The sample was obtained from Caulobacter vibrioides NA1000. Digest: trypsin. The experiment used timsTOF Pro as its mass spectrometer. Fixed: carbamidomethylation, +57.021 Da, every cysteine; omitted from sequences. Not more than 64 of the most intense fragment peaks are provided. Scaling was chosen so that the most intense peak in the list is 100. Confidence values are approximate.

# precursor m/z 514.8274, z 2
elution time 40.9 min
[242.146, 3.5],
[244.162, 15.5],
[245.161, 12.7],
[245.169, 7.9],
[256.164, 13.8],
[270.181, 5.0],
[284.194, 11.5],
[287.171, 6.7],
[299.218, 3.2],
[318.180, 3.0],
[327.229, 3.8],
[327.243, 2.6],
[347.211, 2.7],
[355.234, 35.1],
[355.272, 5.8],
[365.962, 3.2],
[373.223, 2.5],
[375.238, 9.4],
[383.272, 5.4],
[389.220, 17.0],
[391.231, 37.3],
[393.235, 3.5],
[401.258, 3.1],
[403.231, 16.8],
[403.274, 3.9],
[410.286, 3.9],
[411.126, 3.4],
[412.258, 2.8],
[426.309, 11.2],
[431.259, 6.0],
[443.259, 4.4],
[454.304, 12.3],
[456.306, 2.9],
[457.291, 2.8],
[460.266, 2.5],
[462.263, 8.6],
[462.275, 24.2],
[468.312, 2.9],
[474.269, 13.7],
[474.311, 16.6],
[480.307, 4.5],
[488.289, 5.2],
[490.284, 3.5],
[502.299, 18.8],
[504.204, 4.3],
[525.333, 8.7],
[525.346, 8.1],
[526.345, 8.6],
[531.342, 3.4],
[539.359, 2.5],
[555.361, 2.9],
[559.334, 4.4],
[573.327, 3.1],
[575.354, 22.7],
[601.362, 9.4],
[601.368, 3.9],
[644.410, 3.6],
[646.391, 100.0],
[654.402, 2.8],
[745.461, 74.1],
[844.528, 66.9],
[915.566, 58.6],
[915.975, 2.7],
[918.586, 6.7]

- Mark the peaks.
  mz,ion
244.162,y2 +PK
391.231,y3 +F
462.275,y4 +A
575.354,y5 +L
646.391,y6 +A
745.461,y7 +V
844.528,y8 +V
915.566,y9 +A
284.194,b3 +IAV
383.272,b4 +V
454.304,b5 +A
373.223,y3-H2O
355.272,a4
426.309,a5
256.164,internal ALA
270.181,internal AVV
355.234,internal VALA
403.231,internal ALAF

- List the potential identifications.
  IAVVALAFPK (99%)

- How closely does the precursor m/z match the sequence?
  From the calculated m/z, 514.8288, an error of -2.7 ppm follows.

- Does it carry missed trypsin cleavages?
  There are none.